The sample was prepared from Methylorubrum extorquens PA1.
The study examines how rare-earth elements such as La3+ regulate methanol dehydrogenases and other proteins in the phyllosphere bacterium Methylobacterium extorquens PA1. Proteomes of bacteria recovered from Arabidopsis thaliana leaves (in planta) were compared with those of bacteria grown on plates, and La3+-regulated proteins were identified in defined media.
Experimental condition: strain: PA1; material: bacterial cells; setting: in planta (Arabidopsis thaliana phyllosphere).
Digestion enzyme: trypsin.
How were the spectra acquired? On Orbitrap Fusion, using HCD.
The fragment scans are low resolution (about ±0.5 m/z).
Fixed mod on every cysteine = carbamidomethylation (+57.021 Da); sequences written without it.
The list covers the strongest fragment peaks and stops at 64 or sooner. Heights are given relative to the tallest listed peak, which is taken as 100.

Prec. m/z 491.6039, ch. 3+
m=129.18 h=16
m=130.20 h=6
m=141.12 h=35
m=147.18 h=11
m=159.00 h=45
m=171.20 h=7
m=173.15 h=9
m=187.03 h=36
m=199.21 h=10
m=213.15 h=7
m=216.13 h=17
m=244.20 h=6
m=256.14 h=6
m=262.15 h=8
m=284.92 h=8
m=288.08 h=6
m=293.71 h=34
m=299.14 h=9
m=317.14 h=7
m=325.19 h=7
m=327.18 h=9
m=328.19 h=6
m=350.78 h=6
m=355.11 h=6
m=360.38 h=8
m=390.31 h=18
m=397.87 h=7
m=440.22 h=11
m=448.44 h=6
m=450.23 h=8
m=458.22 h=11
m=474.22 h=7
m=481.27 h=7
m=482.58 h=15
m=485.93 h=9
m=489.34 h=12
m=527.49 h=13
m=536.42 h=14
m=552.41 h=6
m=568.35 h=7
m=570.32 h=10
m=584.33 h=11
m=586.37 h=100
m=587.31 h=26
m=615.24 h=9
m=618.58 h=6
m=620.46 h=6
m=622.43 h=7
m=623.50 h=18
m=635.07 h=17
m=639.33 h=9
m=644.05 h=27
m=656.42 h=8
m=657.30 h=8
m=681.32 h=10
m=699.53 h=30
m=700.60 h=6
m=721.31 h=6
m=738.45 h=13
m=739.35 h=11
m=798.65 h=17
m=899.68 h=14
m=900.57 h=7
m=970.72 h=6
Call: GETNTATVLPVKDK
Confidence: near certain
Modifications: none | Molecular formula: C63H109N17O23 | Error: +1.1 ppm | Matched intensity: 56% | Backbone bonds with an ion: 12 of 13 | Observed mass: 1471.790 Da
Labelled peaks: 147.18 y1; 262.15 y2; 390.31 y3; 489.34 y4; 586.37 y5; 293.71 y5^2; 699.53 y6; 798.65 y7; 899.68 y8; 970.72 y9; 536.42 y10^2; 644.05 y12^2; 187.03 b2; 288.08 b3; 129.18 y1-18; 244.20 y2-18; 568.35 y5-18; 527.49 y10-18^2; 635.07 y12-18^2; 657.30 b7-18; 159.00 a2; 587.31 y5 13C; 700.60 y6 13C; 900.57 y8 13C